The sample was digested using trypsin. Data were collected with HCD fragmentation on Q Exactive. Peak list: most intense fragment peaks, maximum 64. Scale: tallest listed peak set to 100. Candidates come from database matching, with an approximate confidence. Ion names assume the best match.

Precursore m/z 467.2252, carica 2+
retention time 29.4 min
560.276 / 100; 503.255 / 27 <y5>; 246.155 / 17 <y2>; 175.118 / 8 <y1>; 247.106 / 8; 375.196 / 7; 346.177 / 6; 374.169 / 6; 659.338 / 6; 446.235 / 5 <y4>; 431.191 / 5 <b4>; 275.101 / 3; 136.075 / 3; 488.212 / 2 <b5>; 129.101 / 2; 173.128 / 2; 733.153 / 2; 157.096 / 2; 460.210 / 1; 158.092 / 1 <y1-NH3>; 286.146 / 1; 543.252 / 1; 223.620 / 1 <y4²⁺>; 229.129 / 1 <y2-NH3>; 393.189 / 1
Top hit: EVAMGEAAR [0.75] or something else [0.25]
Measured neutral mass: 932.436 Da